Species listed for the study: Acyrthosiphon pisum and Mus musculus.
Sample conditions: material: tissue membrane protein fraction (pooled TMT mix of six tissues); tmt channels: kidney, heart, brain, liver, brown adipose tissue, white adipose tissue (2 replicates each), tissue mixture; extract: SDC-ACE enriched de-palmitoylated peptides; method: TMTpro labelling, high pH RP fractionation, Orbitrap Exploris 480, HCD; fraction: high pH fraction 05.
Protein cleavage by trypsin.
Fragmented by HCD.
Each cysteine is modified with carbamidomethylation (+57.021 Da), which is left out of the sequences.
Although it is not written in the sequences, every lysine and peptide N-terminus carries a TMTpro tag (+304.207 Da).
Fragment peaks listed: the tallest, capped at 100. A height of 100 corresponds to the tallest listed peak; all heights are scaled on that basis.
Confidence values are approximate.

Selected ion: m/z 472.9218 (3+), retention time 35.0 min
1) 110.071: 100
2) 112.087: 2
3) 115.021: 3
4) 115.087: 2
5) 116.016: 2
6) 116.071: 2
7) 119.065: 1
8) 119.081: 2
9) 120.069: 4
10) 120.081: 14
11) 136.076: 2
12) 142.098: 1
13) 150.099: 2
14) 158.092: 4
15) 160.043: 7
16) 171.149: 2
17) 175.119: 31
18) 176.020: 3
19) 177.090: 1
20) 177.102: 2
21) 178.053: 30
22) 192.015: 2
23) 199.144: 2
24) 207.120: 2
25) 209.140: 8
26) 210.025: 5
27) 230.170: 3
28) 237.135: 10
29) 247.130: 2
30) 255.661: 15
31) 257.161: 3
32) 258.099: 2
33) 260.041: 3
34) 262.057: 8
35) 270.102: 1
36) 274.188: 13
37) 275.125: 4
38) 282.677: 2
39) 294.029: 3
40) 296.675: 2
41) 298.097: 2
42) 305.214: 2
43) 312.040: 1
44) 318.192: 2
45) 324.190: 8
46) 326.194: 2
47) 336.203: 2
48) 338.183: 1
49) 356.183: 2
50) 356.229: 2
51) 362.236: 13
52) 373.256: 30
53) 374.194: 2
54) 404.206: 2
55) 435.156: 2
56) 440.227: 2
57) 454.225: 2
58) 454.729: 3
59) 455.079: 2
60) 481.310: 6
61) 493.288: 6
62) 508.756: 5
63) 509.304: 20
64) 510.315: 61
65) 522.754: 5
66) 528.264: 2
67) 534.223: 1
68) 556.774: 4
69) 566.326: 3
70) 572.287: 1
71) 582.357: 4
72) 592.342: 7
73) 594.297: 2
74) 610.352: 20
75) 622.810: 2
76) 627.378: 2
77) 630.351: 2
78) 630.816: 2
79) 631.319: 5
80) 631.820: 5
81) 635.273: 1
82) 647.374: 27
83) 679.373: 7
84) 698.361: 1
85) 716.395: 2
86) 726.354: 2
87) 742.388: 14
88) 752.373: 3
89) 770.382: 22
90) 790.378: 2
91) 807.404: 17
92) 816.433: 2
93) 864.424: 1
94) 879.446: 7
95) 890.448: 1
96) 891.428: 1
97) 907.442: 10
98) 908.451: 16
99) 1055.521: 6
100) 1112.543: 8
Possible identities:
#1 GFTCHHVVR, probability 99%
Calculated mass: 1415.7417 Da
Intensity explained: 77%
Bond coverage: 8 of 8
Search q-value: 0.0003
Protein: Insulin receptor (Insr, P15208)
Location: 1070-1078
Protein's organism: Mus musculus
Order not shown by the fragments: none
Fragment matches: 110.071: imm H; 112.087: imm R-NH3; 120.081: imm F; 158.092: y1-NH3; 171.149: internal VV-CO; 175.119: y1; 199.144: internal VV; 209.140: internal HV-CO; 237.135: internal HV; 247.130: internal HH-CO; 255.661: y4++; 257.161: y2-NH3; 270.102: internal CH-CO; 274.188: y2; 275.125: internal HH; 298.097: internal CH; 305.214: whole tag; 324.190: y5++; 336.203: internal HVV; 356.229: y3-NH3; 362.236: b1; 373.256: y3; 374.194: internal HHV; 404.206: y6++; 435.156: internal CHH; 454.225: b5++; 454.729: y7++; 481.310: a2; 493.288: y4-NH3; 509.304: b2; 510.315: y4; 522.754: b6++; 528.264: y8++; 534.223: internal CHHV; 572.287: b7++; 582.357: a3; 592.342: b3-H2O; 610.352: b3; 630.351: y5-NH3; 647.374: y5; 742.388: a4; 752.373: b4-H2O; 770.382: b4; 790.378: y6-NH3; 807.404: y6; 879.446: a5; 890.448: y7-H2O; 891.428: y7-NH3; 907.442: b5; 908.451: y7; 1055.521: y8